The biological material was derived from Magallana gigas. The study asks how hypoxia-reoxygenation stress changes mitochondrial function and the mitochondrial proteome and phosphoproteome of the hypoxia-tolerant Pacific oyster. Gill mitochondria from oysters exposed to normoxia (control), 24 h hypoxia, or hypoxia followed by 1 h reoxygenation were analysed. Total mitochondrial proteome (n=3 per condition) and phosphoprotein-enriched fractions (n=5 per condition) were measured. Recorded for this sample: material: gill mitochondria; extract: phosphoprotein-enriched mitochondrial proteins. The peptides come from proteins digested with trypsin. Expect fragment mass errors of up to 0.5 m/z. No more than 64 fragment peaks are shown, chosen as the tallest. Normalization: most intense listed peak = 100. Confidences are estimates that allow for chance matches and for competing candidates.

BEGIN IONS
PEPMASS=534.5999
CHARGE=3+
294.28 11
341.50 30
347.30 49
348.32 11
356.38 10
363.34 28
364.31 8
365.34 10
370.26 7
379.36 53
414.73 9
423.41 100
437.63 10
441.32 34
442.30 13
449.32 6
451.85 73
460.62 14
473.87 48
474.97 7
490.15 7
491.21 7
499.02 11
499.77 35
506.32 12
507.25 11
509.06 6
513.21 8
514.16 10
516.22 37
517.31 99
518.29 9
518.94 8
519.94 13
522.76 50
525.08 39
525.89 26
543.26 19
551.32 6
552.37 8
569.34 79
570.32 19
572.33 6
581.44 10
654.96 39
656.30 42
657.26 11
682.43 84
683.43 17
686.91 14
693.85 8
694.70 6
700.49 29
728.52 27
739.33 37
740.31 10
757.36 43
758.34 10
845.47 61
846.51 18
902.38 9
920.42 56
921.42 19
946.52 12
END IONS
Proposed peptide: SPDQDLTYLQFFK
Assignment confidence: 99%
Modifications: none; Calculated monoisotopic mass: 1600.7773 Da; Precursor error: +0.3 ppm; Explained intensity: 65%; Bonds covered: 8 of 12
Annotated peaks: y2 294.28, y3 441.32, y4 569.34, y5 682.43, y6 845.47, y6²⁺ 423.41, y7 946.52, y7²⁺ 473.87, b5 543.26, b6 656.30, b7 757.36, b7²⁺ 379.36, b8 920.42, b9²⁺ 517.31, b10²⁺ 581.44, b11²⁺ 654.96, b12²⁺ 728.52, y4-H2O 551.32, y11-H2O²⁺ 700.49, b7-H2O²⁺ 370.26, b8-H2O 902.38, b8-H2O²⁺ 451.85, b10-H2O²⁺ 572.33, y3 isotope 442.30, y4 isotope 570.32, b6 isotope 657.26, y5 isotope 683.43, b7 isotope 758.34, y6 isotope 846.51, b8 isotope 921.42